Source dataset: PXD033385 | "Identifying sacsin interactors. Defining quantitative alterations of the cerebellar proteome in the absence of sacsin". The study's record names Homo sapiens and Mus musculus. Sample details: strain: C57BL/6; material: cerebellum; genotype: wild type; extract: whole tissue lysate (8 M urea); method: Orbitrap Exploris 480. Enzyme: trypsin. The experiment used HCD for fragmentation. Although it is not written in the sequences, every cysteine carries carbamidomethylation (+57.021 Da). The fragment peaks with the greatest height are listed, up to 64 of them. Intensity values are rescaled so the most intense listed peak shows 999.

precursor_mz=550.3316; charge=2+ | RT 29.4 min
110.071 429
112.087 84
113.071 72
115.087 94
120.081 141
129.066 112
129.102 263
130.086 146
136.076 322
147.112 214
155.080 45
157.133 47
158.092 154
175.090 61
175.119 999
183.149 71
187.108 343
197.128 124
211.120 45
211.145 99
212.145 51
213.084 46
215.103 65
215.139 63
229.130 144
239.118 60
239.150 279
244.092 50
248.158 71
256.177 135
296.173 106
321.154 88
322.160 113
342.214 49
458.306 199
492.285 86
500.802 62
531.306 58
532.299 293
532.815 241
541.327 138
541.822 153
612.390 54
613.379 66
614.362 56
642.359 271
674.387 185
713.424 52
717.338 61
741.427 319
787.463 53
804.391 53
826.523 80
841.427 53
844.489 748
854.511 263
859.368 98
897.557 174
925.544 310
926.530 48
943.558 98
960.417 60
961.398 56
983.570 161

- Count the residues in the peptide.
  10 residues in total.

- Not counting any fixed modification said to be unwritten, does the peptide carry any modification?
  None.

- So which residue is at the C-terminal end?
  The residue is arginine (R).

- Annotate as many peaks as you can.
  175.119,y1+ +R
458.306,y4+ +VLA
674.387,y6+ +SE
787.463,y7+ +I
844.489,y8+ +G
500.802,y9++ +R
256.177,b2+ +VR
642.359,b6+
741.427,b7+ +V
854.511,b8+ +L
925.544,b9+ +A
158.092,y1-NH3+
229.130,y2-NH3+
342.214,y3-NH3+
983.570,y9-NH3+
492.285,y9-NH3++
239.150,b2-NH3+
296.173,b3-NH3+
248.158,b5-H2O++
614.362,a6+
897.557,a9+
541.327,prec-H2O++
541.822,prec-NH3++
112.087,imm(R-NH3)

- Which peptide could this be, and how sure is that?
  1. VRGISEVLAR (prob. 99%)

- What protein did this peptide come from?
  Mitofusin-2 (MFN2, O95140, Homo sapiens), residues 85 to 94 (not unique: other genes encoding it, 1).